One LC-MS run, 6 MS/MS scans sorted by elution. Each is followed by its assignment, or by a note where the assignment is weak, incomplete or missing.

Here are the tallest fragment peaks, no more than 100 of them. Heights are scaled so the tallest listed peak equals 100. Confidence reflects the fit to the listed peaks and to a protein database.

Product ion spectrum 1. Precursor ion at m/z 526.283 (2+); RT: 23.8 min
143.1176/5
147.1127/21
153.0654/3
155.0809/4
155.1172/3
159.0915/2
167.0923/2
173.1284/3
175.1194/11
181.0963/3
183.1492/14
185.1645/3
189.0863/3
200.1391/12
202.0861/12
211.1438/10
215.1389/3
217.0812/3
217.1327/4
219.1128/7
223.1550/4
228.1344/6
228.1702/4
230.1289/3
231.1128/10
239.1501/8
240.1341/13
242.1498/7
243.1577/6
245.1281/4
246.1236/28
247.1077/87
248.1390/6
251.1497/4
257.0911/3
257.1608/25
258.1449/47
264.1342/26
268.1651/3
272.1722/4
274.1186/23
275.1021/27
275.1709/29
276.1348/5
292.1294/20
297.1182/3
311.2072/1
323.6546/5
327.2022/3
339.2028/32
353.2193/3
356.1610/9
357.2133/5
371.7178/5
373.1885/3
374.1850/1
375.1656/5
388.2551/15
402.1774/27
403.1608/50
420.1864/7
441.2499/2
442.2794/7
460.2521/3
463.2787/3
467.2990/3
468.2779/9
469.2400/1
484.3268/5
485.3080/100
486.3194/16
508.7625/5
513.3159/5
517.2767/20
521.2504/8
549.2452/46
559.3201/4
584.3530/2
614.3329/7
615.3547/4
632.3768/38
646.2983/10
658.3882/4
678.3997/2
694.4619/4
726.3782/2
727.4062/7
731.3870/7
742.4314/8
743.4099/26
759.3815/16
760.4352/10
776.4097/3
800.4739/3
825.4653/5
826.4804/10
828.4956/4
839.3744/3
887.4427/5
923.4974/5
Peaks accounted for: 147.11 [y1], 183.15 [int(PL-CO)], 211.14 [int(PL)], 217.13 [int(FP-CO)], 242.15 [int(LQ)], 243.16 [y4++], 245.13 [int(FP)], 248.14 [int(QF-CO)], 257.16 [y2-H2O], 258.14 [y2-NH3], 264.13 [a2], 274.12 [b2-H2O], 275.10 [b2-NH3], 275.17 [y2], 276.13 [int(QF)], 292.13 [b2], 339.20 [int(PLQ)], 373.19 [int(QFP)], 388.26 [y3], 402.18 [b3-H2O], 403.16 [b3-NH3], 420.19 [b3], 467.30 [y4-H2O], 468.28 [y4-NH3], 485.31 [y4], 517.28 [prec-H2O++], 549.25 [b4-H2O], 615.35 [y5-NH3], 632.38 [y5], 646.30 [b5-H2O], 743.41 [y6-NH3], 759.38 [b6-H2O], 760.44 [y6], 887.44 [b7-H2O], 923.50 [y7]
Top candidate: QYQFPLQK 99%
PTMs: none; Precursor neutral mass: 1050.551 Da; Stretches of unproven order: none

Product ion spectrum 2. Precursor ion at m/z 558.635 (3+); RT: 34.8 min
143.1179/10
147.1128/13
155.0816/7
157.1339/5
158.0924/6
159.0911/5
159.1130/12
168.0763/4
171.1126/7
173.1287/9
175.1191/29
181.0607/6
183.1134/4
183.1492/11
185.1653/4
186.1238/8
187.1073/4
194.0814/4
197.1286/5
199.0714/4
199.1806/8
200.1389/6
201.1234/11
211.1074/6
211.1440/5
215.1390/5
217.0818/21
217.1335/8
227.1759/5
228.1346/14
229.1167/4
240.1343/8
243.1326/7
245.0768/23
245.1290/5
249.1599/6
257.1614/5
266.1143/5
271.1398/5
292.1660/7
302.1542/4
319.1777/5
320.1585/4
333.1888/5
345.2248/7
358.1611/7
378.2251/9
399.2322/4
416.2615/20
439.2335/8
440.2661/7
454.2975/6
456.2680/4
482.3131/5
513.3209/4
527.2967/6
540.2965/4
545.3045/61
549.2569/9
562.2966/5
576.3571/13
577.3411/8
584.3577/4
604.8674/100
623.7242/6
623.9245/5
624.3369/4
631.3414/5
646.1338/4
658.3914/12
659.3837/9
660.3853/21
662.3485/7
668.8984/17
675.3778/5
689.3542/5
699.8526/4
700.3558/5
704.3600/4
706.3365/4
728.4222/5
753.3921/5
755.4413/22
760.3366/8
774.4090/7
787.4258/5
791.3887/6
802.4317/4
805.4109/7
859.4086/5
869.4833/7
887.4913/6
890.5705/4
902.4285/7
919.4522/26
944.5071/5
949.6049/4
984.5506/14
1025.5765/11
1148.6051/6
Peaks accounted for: 158.09 [y1-NH3], 175.12 [y1], 217.08 [a2], 245.08 [b2], 257.16 [y2-NH3], 271.14 [int(GVN)], 345.22 [y3], 358.16 [b3], 378.23 [y7++], 399.23 [y4-NH3], 416.26 [y4], 527.30 [y5-H2O], 545.30 [y5], 577.34 [y11++], 658.39 [y6], 706.34 [b6], 755.44 [y7], 805.41 [b7], 869.48 [y8], 902.43 [b8-NH3], 919.45 [b8], 1025.58 [y10]
Top candidate: DEIYKGVNPLEAAVR 99%
PTMs: none; Precursor neutral mass: 1672.883 Da; Stretches of unproven order: D1-E2, A13-V14

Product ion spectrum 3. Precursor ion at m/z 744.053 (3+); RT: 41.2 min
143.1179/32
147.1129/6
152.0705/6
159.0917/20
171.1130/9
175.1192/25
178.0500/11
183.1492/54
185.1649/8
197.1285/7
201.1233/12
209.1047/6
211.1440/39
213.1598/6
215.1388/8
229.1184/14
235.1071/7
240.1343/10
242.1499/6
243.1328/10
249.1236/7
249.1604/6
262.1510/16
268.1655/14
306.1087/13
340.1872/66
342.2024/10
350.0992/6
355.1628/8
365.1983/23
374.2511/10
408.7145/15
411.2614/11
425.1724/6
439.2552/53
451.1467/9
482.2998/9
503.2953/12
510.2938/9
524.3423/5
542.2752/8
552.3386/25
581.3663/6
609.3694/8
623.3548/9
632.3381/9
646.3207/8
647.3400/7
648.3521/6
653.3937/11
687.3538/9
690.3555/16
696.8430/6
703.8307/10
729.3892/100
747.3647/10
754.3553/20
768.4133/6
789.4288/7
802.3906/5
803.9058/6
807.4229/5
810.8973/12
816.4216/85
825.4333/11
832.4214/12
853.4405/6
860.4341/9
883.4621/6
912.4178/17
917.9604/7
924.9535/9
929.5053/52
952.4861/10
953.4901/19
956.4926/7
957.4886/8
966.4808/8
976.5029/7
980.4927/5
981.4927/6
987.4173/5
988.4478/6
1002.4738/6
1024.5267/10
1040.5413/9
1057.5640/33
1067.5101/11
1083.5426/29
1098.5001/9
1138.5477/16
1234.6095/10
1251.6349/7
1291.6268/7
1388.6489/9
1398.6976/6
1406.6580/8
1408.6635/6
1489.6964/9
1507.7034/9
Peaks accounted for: 143.12 [a2], 171.11 [b2], 175.12 [y1], 242.15 [b5++], 262.15 [y2], 687.35 [y18+++], 690.36 [y6], 789.43 [y7], 917.96 [y16++], 952.49 [y8], 966.48 [y17++], 976.50 [b18-NH3++], 1067.51 [y9], 1138.55 [y10], 1234.61 [y11-NH3], 1251.63 [y11], 1398.70 [y12]
Top candidate: GIKPSFTTFLADYVANKDSR 90%
PTMs: none; Precursor neutral mass: 2229.137 Da; Stretches of unproven order: G1-I2, F6-T8, A15-D18

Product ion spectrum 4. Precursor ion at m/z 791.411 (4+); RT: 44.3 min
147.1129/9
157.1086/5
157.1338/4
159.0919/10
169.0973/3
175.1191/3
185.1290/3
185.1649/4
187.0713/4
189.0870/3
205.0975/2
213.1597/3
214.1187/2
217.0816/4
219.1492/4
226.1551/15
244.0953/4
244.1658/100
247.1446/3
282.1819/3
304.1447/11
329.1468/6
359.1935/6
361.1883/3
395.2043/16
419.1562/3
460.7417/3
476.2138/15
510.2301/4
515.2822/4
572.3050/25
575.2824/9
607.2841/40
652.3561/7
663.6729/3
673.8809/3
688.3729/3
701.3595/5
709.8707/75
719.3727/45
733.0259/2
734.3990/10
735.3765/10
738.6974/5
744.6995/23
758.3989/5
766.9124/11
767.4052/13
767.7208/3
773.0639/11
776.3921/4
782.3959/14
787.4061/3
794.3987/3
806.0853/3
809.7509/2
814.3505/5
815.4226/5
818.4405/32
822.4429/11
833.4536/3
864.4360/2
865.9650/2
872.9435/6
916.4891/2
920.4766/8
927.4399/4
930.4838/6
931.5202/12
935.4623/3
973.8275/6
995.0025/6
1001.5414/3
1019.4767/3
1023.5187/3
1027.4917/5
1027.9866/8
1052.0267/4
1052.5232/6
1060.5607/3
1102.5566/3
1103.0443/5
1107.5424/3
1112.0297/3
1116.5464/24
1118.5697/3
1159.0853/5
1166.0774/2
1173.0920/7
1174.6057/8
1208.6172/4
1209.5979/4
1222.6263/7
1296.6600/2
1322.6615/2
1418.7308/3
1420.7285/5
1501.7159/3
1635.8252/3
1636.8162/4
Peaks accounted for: 147.11 [y1], 159.09 [immonium W], 185.16 [int(IV-CO)], 187.07 [int(EG)], 189.09 [int(SE-CO)], 205.10 [int(FG)], 213.16 [int(IV)], 214.12 [int(GGV)], 217.08 [int(SE)], 219.15 [int(VF-CO)], 226.16 [y2-H2O], 244.10 [int(EGG)], 244.17 [y2], 247.14 [int(VF)], 329.15 [int(GGVD)], 359.19 [y3], 361.19 [int(VFGG)], 460.74 [b7++], 515.28 [y5], 572.31 [y6], 652.36 [b10++], 663.67 [b16+++], 701.36 [y7-H2O], 709.87 [b11++], 719.37 [y7], 734.40 [b6], 744.70 [b19+++], 758.40 [b12++], 782.40 [b20+++], 815.42 [b21+++], 818.44 [y8], 822.44 [b13++], 864.44 [b22+++], 865.97 [b14++], 872.94 [y17++], 920.48 [b7], 930.48 [b15++], 931.52 [y9], 973.83 [b26+++], 995.00 [b16++], 1023.52 [b17++], 1052.03 [b18++], 1052.52 [b18++ iso1], 1060.56 [y10], 1107.54 [b19-H2O++], 1116.55 [b19++], 1173.09 [b20++], 1174.61 [y12], 1222.63 [b21++], 1418.73 [b11], 1501.72 [y15-H2O]
Top candidate: RPVFSFWLNRDPKSEEGGEIVFGGVDPK 99%
PTMs: none; Precursor neutral mass: 3161.615 Da; Stretches of unproven order: R1-F6, L8-R10, G24-V25

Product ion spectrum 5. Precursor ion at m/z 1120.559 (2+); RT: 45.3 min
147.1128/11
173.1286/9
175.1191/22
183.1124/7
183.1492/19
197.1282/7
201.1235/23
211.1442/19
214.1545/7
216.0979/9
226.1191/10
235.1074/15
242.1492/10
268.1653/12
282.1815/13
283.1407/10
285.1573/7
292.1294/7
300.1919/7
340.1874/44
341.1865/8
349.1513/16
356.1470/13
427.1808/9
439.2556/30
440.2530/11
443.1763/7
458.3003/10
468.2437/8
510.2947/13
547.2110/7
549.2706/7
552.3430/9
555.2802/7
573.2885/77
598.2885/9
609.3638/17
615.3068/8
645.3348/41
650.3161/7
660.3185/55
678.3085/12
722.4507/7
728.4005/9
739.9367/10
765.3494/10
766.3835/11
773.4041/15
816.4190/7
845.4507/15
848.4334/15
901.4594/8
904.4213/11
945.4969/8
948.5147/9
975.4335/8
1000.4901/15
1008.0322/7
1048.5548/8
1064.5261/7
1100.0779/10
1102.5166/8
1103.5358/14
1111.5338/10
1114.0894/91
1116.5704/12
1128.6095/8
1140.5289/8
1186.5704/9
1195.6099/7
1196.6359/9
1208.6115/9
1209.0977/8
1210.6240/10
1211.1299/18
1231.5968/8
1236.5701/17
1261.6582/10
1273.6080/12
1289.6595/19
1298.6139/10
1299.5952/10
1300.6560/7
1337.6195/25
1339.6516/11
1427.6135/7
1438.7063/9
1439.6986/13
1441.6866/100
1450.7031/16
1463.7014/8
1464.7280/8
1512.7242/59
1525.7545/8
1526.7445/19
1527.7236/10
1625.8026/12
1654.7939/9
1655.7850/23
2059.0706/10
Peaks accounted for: 173.13 [a2], 175.12 [y1], 183.11 [b2-H2O], 201.12 [b2], 282.18 [b3-H2O], 292.13 [int(SFG)], 300.19 [b3], 598.29 [b6-NH3], 615.31 [b6], 728.40 [b7], 766.38 [y7], 1000.49 [y9], 1186.57 [y10], 1273.61 [y11], 1441.69 [y13], 1512.72 [y14], 1625.80 [y15]
Top candidate: TVVSNNIAPASWSFGQTFTGR 99%
PTMs: none; Precursor neutral mass: 2239.103 Da; Stretches of unproven order: T1-V2, S4-N6, P9-A10, S13-F14, G15-G20

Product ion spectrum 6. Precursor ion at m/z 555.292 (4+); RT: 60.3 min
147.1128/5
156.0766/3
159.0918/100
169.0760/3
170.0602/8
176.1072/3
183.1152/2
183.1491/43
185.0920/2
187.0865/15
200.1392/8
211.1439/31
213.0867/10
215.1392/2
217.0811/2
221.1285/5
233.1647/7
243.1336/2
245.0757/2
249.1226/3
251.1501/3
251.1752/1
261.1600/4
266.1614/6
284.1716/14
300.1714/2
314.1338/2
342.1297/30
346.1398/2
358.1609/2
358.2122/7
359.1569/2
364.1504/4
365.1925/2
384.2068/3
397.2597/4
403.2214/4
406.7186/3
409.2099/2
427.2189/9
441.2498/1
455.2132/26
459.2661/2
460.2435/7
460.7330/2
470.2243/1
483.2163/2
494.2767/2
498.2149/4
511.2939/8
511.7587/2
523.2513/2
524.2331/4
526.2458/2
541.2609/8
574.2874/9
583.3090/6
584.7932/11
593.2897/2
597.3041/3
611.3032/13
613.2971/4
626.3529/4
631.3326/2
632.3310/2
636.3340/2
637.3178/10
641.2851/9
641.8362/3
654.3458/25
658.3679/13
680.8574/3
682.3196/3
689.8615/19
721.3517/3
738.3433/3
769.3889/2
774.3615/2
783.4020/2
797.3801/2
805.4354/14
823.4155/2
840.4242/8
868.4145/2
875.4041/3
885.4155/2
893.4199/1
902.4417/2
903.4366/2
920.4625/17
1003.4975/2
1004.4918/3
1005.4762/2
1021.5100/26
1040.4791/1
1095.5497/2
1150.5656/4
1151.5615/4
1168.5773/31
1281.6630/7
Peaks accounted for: 147.11 [y1], 159.09 [immonium W], 183.12 [b2-NH3], 183.15 [int(PL-CO)], 185.09 [int(PD-CO)], 200.14 [b2], 211.14 [int(PL)], 213.09 [int(PD)], 215.14 [int(EI-CO)], 217.08 [int(TD)], 221.13 [int(FT-CO)], 233.16 [int(LF-CO)], 243.13 [int(EI)], 245.08 [int(DE)], 249.12 [int(FT)], 251.15 [int(IH)], 261.16 [int(LF)], 266.16 [y2-H2O], 284.17 [y2], 300.17 [int(IW)], 342.13 [int(PDE)], 346.14 [int(FTD-H2O)], 358.16 [int(DEI)], 358.21 [int(PLF)], 364.15 [int(FTD)], 365.19 [int(NIH)], 397.26 [y3], 403.22 [y6++], 455.21 [int(PDEI)], 460.24 [y11+++], 460.73 [y7++], 470.22 [int(KPDE)], 494.28 [y4-NH3], 511.29 [y4], 523.25 [b5-H2O], 524.23 [b5-NH3], 541.26 [b5], 574.29 [int(PLFTD)], 584.79 [y9++], 626.35 [a6], 632.33 [y10-H2O++], 636.33 [b6-H2O], 637.32 [b6-NH3], 654.35 [b6], 658.37 [y5], 680.86 [y11-H2O++], 689.86 [y11++], 721.35 [int(PLFTDF)], 738.34 [int(PDEIWP)], 805.44 [y6], 840.42 [b7], 903.44 [y7-NH3], 920.46 [y7], 1003.50 [y8-H2O], 1004.49 [y8-NH3], 1021.51 [y8], 1150.57 [y9-H2O], 1151.56 [y9-NH3], 1168.58 [y9], 1281.66 [y10]
Top candidate: AKPDEIWPLFTDFFNIHK 50% / AKPDEIWPLFTDFFNLHK 50%
The sequence fits with Ile and with Leu.
Precursor neutral mass: 2217.139 Da

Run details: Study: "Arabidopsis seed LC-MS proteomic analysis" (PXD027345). The sample material stems from Arabidopsis thaliana. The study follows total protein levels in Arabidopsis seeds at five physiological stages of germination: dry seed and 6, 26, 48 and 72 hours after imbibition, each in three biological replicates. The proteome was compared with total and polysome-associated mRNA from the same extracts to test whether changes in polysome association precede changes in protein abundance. Conditions of this sample: strain: Columbia-0; material: germinating seeds; genotype: wild type; extract: total protein, chloroform/methanol precipitation, tryptic digest. Cleaved with trypsin. Run on Q Exactive HF, fragmented with HCD.